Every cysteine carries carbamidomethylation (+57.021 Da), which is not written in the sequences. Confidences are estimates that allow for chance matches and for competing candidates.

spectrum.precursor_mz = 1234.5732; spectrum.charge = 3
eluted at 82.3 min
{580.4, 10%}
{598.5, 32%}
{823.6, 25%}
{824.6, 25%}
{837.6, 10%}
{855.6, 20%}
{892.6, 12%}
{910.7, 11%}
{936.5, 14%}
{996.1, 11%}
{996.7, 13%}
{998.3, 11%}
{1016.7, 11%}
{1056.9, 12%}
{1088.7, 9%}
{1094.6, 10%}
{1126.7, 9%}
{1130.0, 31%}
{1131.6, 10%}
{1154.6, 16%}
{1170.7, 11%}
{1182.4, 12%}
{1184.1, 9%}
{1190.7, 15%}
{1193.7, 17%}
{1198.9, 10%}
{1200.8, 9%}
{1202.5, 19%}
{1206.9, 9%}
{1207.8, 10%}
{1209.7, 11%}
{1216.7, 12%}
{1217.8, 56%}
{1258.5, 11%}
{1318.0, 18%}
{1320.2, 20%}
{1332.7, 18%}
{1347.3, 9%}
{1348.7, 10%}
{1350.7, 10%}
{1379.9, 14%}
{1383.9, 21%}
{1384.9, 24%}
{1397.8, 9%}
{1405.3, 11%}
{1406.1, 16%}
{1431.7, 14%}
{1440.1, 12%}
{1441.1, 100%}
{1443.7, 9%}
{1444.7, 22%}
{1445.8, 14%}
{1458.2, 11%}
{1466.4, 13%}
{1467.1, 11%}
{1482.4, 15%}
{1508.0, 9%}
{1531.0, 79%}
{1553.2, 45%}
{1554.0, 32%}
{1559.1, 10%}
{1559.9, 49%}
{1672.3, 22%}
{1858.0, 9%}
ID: TGDSGPAGPP(ox)GP(ox)P(ox)GPPGPP(ox)GPPSGGYDFSFLPQPPQEK
Probability: 20%
Lower-ranked matches: TGDSGPAGP(ox)P(ox)GPP(ox)GPPGPP(ox)GPPSGGYDFSFLPQPPQEK (5%)
The peaks do not settle the modification site.
Precursor neutral mass: 3700.698 Da
Fragment ions, taking the likeliest candidate: 580.4 y5-H2O, 598.5 y5, 823.6 y7, 855.6 y15 2+, 892.6 b11-H2O, 910.7 b11, 936.5 y8, 996.1 y18 2+, 1126.7 b26-H2O 2+, 1130.0 y21 2+, 1170.7 y10, 1184.1 b27-H2O 2+, 1193.7 b14, 1206.9 y23 2+, 1318.0 y11, 1383.9 b30 2+, 1444.7 b17, 1445.8 b17 M+1, 1559.1 y31 2+

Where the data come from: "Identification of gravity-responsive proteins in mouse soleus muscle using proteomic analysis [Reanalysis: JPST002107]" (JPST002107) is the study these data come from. The analysed material came from Mus musculus. The sample: strain: C57BL/6J; material: soleus muscle; treatment: hypergravity. Protease used: trypsin. The data come from LTQ Orbitrap Elite. Fragment masses are of low resolution, good to about 0.5 m/z.